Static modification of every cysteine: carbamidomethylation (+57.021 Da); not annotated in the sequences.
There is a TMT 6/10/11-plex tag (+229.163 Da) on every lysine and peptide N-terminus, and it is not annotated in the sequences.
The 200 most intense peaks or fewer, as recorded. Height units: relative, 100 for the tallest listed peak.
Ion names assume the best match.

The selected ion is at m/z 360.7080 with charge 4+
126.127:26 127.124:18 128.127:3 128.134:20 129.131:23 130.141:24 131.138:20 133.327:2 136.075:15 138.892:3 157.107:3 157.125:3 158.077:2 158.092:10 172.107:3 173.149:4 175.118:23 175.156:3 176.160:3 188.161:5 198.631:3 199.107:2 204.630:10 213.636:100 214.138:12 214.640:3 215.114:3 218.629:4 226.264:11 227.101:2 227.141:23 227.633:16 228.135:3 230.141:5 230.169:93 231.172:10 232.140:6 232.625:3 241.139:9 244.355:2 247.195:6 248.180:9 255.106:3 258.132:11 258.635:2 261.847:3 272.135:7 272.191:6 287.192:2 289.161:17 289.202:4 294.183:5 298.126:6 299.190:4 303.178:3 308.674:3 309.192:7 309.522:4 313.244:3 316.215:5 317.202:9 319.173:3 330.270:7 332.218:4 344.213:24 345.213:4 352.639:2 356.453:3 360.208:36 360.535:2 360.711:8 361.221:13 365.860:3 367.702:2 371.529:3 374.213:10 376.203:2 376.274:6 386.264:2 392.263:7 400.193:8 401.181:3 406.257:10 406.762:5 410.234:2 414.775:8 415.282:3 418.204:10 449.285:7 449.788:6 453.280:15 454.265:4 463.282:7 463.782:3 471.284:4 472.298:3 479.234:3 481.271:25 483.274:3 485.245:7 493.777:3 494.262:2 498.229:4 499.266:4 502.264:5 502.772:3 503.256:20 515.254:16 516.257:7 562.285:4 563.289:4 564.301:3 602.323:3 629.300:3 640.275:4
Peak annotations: 175.118 (y1 +R), 289.161 (y2 +N), 418.204 (y3 +E), 515.254 (y4 +P), 258.132 (y4 2+), 629.300 (y5 +N), 493.777 (y6 2+ +K), 317.202 (b1 +S), 454.265 (b2 +H), 227.633 (b2 2+), 406.257 (b3 2+ +K), 463.282 (b4 2+ +N), 309.192 (b4 3+), 157.107 (y1-H2O), 158.092 (y1-NH3), 272.135 (y2-NH3), 400.193 (y3-H2O), 401.181 (y3-NH3), 498.229 (y4-NH3), 218.629 (b2-H2O 2+), 289.202 (a1), 356.453 (prec-NH3 4+), 230.169 (intact tag), 126.127 (reporter), 127.124 (reporter), 128.127 (reporter), 128.134 (reporter), 129.131 (reporter), 130.141 (reporter), 131.138 (reporter), 228.135 (b2 2+ isotope), 231.172 (intact tag isotope), 258.635 (y4 2+ isotope), 406.762 (b3 2+ isotope), 463.782 (b4 2+ isotope), 516.257 (y4 isotope)
ID: SHKNPENR
ID confidence: 99%
Close rivals: n/a
Theoretical neutral mass: 1438.8047 Da
Cleavages seen: 7 of 7
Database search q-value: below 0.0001
Protein match: Kinesin-like protein KIF13B (KIF13B, Q9NQT8)
Location: 1814-1821
Neutral mass: 1438.803 Da

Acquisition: Sample organism: Homo sapiens. Sample details: strain: SaOS-2; material: osteosarcoma cells; tmt mix: MST4 overexpression and empty vector control, three replicates each. Cleavage enzyme: trypsin. Fragment spectra were generated by HCD and measured on Orbitrap Fusion.